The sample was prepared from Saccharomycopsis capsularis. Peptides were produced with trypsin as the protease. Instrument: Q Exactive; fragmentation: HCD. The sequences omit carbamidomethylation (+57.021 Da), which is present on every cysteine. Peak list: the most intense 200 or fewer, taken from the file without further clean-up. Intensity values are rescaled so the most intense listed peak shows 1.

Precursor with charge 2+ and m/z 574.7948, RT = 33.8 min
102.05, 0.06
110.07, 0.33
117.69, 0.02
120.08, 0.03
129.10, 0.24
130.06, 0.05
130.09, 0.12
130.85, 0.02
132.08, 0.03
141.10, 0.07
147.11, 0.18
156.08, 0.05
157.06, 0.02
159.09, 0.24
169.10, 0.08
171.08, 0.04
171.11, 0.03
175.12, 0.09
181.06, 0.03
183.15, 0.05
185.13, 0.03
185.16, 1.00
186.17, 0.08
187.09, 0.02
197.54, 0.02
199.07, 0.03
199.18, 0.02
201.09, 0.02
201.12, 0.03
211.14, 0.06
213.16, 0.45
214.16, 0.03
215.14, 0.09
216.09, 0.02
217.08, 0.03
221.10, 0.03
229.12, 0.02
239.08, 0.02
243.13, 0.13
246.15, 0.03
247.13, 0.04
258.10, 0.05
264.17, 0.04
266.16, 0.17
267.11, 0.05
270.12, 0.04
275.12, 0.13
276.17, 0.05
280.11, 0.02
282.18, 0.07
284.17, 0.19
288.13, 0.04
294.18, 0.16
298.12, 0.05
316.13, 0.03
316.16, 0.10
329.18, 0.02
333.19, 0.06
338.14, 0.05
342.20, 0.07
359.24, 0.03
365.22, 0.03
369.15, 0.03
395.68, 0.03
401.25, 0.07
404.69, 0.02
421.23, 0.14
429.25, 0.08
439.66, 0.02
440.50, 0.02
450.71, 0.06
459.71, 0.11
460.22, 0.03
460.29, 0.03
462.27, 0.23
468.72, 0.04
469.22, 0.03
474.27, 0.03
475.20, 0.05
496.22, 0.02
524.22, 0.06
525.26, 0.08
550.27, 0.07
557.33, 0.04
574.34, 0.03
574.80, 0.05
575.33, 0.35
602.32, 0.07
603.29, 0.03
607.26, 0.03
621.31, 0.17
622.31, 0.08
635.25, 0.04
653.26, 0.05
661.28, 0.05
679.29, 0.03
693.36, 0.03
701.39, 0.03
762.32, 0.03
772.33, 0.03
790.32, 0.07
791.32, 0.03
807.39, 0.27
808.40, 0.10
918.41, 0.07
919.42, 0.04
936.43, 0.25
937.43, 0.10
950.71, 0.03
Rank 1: VIEWAEHHK
Assignment confidence: near certain, 99%
Modified residues: none
Explained intensity: 60%
Source protein: E3 ubiquitin ligase complex SCF subunit (DASC09_007470, A0AAV5QFM5)
Observed mass: 1147.575 Da
Explained peaks:
imm(E): 102.05
imm(H): 110.07
y1-18: 129.10
y1-17: 130.09
y1: 147.11
imm(W): 159.09
a2: 185.16
a2 isotope: 186.17
int(AE): 201.09
b2: 213.16
b2 isotope: 214.16
int(IE-28): 215.14
int(IE): 243.13
int(HH-28): 247.13
y2-18: 266.16
int(EH): 267.11
int(HH): 275.12
y2: 284.17
int(AEH): 338.14
b3: 342.20
y6-17^2+: 395.68
y3: 421.23
y7-18^2+: 459.71
y7^2+: 468.72
y7^2+ isotope: 469.22
int(AEHH): 475.20
int(WAEH): 524.22
y8^2+: 525.26
y4: 550.27
p^2+: 574.80
y5-18: 603.29
y5: 621.31
y5 isotope: 622.31
y6: 807.39
y7-18: 918.41
y7: 936.43
y7 isotope: 937.43